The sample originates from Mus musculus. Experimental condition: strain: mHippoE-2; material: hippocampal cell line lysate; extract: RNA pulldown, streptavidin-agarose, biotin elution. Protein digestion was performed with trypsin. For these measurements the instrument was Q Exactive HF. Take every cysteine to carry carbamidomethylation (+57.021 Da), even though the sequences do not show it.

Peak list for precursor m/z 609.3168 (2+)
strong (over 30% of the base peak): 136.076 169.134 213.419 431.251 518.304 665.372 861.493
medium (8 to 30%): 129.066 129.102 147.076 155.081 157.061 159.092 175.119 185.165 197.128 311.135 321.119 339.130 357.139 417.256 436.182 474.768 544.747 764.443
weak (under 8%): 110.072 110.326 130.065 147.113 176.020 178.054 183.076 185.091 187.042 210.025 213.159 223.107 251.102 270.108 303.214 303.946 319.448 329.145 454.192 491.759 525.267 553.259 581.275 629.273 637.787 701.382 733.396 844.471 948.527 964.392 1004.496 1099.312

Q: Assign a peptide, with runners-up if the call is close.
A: {"(pyro)-QASSPVFTNKR": "99%"}

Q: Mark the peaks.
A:
155.081: a2
169.134: internal PV-CO
175.119: y1
183.076: b2
185.091: internal SP
197.128: internal PV
270.108: b3
303.214: y2
329.145: a4
339.130: b4-H2O
357.139: b4
417.256: y3
431.251: y7 2+
436.182: b5-H2O
454.192: b5
474.768: y8 2+
518.304: y4
525.267: a6
553.259: b6
665.372: y5
764.443: y6
844.471: y7-NH3
861.493: y7
948.527: y8

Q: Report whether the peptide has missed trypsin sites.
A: The count is 1, after K10.

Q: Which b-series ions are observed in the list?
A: b2, b3, b4, b5 and b6.

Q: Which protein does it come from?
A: Leucine zipper protein 1 (Luzp1, Q8R4U7), residues 421 to 431; the same sequence is also encoded elsewhere (other genes: 1).

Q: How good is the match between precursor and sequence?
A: theoretical_mz=609.3173; error=-0.8 ppm.